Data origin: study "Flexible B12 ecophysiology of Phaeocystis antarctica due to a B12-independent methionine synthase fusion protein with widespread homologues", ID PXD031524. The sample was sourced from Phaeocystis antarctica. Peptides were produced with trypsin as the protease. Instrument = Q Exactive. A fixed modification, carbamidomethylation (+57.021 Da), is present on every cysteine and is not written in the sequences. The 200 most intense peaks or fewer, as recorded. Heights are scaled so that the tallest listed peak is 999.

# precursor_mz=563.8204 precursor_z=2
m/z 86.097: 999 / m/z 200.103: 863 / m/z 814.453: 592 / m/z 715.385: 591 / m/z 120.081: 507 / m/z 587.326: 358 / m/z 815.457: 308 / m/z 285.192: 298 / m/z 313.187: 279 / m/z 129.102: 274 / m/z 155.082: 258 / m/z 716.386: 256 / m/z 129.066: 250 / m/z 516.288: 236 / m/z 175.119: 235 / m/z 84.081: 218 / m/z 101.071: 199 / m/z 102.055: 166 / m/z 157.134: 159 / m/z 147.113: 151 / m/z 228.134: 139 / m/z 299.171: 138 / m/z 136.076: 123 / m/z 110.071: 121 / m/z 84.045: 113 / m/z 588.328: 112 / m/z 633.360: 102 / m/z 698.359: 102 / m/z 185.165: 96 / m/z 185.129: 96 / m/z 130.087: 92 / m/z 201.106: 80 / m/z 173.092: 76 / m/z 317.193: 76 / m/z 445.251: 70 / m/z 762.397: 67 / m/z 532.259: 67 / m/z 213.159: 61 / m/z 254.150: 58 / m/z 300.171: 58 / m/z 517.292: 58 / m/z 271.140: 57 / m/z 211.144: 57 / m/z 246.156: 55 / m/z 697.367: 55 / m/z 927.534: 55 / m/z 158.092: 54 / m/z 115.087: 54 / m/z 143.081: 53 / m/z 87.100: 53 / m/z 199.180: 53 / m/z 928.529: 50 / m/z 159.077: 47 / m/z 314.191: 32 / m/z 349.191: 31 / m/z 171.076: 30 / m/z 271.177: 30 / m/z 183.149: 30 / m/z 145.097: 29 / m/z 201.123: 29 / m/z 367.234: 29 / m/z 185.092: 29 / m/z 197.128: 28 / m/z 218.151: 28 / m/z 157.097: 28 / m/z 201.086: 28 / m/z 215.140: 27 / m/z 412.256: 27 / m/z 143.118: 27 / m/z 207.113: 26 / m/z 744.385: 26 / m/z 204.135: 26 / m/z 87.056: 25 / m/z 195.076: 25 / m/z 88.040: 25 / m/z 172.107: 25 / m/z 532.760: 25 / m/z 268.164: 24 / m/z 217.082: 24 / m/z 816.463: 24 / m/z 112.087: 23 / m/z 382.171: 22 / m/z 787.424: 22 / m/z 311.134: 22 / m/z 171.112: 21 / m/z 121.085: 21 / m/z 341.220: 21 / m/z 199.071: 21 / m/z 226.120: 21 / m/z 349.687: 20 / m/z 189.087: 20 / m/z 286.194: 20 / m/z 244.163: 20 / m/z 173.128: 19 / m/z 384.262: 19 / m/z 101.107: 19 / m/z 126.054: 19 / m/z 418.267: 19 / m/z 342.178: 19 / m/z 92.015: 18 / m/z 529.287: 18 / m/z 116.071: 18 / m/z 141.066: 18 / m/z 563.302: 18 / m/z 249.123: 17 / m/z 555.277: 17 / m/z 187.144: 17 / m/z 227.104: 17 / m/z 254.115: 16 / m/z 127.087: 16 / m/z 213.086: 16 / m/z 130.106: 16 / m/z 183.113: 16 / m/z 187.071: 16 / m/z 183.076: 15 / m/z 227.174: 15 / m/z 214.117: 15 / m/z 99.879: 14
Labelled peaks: 175.119 y1 +R | 246.156 y2 +A | 317.193 y3 +A | 445.251 y4 +Q | 516.288 y5 +A | 587.326 y6 +A | 715.385 y7 +Q | 814.453 y8 +V | 927.534 y9 +I | 129.066 b2 +GA | 200.103 b3 +A | 313.187 b4 +I | 412.256 b5 +V | 158.092 y1-17 | 698.359 y7-17 | 101.071 a2 | 172.107 a3 | 285.192 a4 | 384.262 a5 | 115.087 int(AA-28) | 143.081 int(AA) | 157.134 int(AI-28) | 185.129 int(AI) | 185.165 int(IV-28) | 213.159 int(IV) | 228.134 int(VQ) | 271.140 int(QAA) | 299.171 int(VQA) | 341.220 int(IVQ) | 342.178 int(AAQA) | 84.045 imm(Q-17) | 86.097 imm(L/I) | 112.087 imm(R-17) | 87.100 imm(L/I) isotope | 201.106 b3 isotope | 286.194 a4 isotope | 300.171 int(VQA) isotope | 314.191 b4 isotope | 517.292 y5 isotope | 588.328 y6 isotope | 716.386 y7 isotope | 815.457 y8 isotope | 816.463 y8 2nd isotope
Possible sequences:
- GAAIVQAAQAAR, 99%
Molecular formula: C47H83N17O15 | Matched intensity: 66% | Backbone bonds with an ion: 10 of 11 | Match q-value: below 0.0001 | Source protein: Uncharacterized protein (PANT1444_LOCUS6583, A0A7S0EBK1) | Species: Phaeocystis antarctica | Order not shown by the fragments: G1-A2